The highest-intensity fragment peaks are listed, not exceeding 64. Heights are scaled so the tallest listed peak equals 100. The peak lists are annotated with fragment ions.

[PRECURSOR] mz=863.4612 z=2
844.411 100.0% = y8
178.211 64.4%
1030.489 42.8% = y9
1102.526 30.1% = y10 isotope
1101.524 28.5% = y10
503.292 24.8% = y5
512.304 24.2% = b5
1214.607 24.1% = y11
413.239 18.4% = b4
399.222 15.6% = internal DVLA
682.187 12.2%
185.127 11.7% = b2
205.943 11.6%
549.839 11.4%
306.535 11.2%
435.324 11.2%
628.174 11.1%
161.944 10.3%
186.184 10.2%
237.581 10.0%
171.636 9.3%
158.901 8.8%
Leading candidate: ALLDVLAWPEDSVAAR
Chance of being right: 90%
Bonds covered: 7 of 15; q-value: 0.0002; Protein match: Magnesium transporter MgtE (mgtE, A0R5Q0); Residues: 121-136; Precursor neutral mass: 1724.908 Da; Order taken from the database: A1-L2, L3-D4, P9-D11, S12-R16

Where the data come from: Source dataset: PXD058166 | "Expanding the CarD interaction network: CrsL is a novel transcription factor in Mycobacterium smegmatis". The material is from Mycolicibacterium smegmatis. Sample conditions: material: cells; genotype: CarD-FLAG; treatment: anhydrotetracycline induction; dose: 1 ng/mL anhydrotetracycline; time: stationary phase (24 h); medium: Middlebrook 7H9 with 0.2% glycerol and 0.05% Tween 80; extract: anti-FLAG immunoprecipitation eluate. Proteins were digested with trypsin. Spectra were acquired by HCD fragmentation; the instrument was Orbitrap Fusion Lumos.